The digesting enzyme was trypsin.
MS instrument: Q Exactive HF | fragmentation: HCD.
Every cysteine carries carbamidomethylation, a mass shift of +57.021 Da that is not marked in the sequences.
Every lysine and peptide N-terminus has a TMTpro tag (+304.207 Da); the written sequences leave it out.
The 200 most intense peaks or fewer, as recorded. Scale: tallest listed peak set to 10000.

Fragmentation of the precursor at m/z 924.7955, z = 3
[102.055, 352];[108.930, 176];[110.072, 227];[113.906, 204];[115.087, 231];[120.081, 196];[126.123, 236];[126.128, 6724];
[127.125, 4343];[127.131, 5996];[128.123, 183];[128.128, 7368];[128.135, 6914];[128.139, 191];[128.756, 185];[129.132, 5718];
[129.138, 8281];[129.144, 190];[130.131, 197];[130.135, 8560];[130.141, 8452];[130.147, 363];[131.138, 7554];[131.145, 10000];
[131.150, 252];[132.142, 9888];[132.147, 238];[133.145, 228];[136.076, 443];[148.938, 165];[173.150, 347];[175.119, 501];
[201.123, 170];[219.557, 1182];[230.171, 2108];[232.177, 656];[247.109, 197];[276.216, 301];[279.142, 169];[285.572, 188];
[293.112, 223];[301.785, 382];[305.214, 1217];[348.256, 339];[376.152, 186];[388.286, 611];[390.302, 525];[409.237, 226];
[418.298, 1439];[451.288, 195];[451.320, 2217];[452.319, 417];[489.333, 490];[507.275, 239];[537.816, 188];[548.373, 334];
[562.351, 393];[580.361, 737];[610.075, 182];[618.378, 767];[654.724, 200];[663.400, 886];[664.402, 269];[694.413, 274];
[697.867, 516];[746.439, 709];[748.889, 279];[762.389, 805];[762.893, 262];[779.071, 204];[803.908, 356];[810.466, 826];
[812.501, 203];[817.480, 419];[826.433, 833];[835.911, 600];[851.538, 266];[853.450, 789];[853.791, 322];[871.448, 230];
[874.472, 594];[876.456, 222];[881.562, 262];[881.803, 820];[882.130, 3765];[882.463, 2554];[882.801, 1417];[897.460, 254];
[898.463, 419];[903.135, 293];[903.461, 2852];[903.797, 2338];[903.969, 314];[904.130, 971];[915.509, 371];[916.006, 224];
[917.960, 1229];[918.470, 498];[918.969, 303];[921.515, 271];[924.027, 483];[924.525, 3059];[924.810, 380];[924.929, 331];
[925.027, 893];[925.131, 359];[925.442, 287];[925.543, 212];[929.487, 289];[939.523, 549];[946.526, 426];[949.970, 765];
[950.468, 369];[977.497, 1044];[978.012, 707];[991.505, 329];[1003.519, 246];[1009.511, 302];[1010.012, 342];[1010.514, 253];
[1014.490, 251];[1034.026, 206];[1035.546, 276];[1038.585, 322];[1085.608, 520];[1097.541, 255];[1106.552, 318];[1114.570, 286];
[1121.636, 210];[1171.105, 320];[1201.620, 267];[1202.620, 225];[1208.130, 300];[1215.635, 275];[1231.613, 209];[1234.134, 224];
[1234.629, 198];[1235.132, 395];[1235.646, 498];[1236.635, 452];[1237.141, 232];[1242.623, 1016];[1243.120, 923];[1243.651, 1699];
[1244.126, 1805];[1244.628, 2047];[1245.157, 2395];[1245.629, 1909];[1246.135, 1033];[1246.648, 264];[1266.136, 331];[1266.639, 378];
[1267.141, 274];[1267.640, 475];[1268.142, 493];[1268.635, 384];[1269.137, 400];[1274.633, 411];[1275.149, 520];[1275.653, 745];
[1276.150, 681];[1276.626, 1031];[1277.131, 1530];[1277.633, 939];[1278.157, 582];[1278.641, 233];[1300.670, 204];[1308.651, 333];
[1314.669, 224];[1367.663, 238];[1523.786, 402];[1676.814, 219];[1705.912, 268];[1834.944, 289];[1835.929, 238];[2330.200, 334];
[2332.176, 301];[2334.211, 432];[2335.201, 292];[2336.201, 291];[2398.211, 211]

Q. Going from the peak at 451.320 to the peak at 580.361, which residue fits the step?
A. Gap of 129.041 observed, consistent with residue mass 129.043 for glutamate (E).

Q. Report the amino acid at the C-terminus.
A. Lysine (K).

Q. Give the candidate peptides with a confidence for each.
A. LAEQAERYEEM[Oxidation]VEFM[Oxidation]EK - 99%

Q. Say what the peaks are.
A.
  451.320 y(1)
  580.361 y(2)
  874.472 y(4)
  1003.519 y(5)
  418.298 b(1)
  489.333 b(2)
  618.378 b(3)
  746.439 b(4)
  817.480 b(5)
  946.526 b(6)
  697.867 b(9)^2
  1523.786 b(10)
  762.389 b(10)^2
  835.911 b(11)^2
  949.970 b(13)^2
  562.351 y(2)-H2O
  663.400 y(3)-CH4SO
  810.466 y(4)-CH4SO
  1038.585 y(6)-CH4SO
  1231.613 y(7)-H2O
  1314.669 y(8)-CH4SO
  929.487 b(6)-NH3
  1085.608 b(7)-NH3
  1014.490 b(14)-H2O^2
  390.302 a(1)
  903.461 precursor-CH4SO^3
  376.152 EM[Oxidation]V internal
  102.055 immonium E
  120.081 immonium F
  136.076 immonium Y
  305.214 tag ion
  126.123 reporter
  126.128 reporter
  127.125 reporter
  127.131 reporter
  128.123 reporter
  128.128 reporter
  128.135 reporter
  128.139 reporter
  129.132 reporter
  129.138 reporter
  129.144 reporter
  130.131 reporter
  130.135 reporter
  130.141 reporter
  130.147 reporter
  131.138 reporter
  131.145 reporter
  131.150 reporter
  132.142 reporter
  132.147 reporter
  133.145 reporter
  664.402 y(3)-CH4SO isotope
  762.893 b(10)^2 isotope
  903.797 precursor-CH4SO^3 isotope
  904.130 precursor-CH4SO^3 2nd isotope
  950.468 b(13)^2 isotope

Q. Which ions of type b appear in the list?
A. b1, b2, b3, b4, b5, b6, b9, b10, b11 and b13.

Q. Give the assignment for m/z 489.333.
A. m/z 489.333 = b(2); the first 2 residues (LA), charge 1+.

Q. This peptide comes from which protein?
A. 14-3-3-like protein GF14 nu (GRF7, Q96300), residues 14 to 30 (shared; other genes: 15).